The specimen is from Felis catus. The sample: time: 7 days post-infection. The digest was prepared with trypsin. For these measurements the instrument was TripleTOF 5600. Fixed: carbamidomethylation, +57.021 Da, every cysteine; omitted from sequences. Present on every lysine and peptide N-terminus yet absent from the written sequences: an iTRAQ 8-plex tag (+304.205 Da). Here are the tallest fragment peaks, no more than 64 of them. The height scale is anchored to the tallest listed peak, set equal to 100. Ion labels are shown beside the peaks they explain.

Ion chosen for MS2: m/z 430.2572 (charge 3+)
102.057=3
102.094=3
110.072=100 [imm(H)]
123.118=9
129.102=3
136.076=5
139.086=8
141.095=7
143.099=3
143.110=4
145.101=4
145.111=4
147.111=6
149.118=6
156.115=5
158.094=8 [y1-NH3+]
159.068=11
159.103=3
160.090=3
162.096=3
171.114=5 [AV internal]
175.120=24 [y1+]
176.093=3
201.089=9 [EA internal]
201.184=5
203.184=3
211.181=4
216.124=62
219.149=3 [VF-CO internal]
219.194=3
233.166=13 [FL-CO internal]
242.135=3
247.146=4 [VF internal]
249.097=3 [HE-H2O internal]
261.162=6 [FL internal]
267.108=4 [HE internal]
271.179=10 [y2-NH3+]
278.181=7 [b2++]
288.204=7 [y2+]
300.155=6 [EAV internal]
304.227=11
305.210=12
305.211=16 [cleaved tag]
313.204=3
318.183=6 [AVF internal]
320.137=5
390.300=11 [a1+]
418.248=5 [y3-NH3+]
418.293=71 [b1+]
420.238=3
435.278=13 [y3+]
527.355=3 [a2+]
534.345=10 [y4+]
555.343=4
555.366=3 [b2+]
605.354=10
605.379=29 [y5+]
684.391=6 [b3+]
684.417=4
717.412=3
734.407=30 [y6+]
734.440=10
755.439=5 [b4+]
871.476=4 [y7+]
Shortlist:
1. LHEAVFLR (secure, 99%)
Modifications: only the fixed ones; Elemental formula: C53[13C]7H97N16[15N]O14; Precursor error: -8.4 ppm; Bond coverage: 7 of 7; Species: Felis catus; Precursor neutral mass: 1287.750 Da; Stretches of unproven order: none